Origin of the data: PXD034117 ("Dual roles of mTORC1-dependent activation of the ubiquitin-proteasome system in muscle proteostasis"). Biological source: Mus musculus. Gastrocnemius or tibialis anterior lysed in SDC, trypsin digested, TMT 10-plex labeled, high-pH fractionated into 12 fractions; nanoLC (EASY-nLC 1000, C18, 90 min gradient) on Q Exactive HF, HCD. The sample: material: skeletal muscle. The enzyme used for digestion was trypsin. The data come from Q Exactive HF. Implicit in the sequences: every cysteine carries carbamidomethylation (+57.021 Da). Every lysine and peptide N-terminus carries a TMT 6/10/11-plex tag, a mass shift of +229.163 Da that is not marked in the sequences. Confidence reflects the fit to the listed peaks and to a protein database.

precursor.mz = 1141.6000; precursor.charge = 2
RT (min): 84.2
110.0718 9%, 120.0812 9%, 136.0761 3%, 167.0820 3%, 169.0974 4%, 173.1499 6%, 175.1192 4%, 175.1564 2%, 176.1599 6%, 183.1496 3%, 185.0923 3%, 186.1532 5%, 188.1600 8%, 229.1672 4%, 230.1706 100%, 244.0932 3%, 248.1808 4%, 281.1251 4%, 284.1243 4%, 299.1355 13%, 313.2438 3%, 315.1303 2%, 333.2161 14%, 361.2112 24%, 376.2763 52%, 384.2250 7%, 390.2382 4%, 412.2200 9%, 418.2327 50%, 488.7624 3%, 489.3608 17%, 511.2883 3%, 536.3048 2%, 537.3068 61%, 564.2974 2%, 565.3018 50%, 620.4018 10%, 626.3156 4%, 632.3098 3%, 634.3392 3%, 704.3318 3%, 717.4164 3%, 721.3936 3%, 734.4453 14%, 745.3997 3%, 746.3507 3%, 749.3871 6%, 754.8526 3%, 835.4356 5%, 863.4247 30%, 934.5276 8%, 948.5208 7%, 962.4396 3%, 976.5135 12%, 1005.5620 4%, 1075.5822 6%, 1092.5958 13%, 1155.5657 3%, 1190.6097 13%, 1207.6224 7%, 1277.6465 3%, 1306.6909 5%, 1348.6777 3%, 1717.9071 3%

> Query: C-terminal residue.
Lysine, i.e. K.

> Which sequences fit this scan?
MGFPSNIVDSAAENMIK (confident, 99%)

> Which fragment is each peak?
120.0812 imm. F, 167.0820 internal PS-18, 185.0923 internal PS, 230.1706 intact tag, 244.0932 internal EN, 281.1251 internal PSN-18, 299.1355 internal PSN, 315.1303 internal AEN, 333.2161 a1, 361.2112 b1, 376.2763 y1, 390.2382 a2, 412.2200 internal PSNI, 418.2327 b2, 489.3608 y2, 511.2883 internal PSNIV, 537.3068 a3, 565.3018 b3, 620.4018 y3, 626.3156 internal PSNIVD, 717.4164 y4-17, 721.3936 a5, 734.4453 y4, 749.3871 b5, 835.4356 a6, 863.4247 b6, 934.5276 y6, 948.5208 a7, 976.5135 b7, 1005.5620 y7, 1075.5822 b8, 1092.5958 y8, 1190.6097 b9, 1207.6224 y9, 1277.6465 b10, 1306.6909 y10, 1348.6777 b11, 1717.9071 y14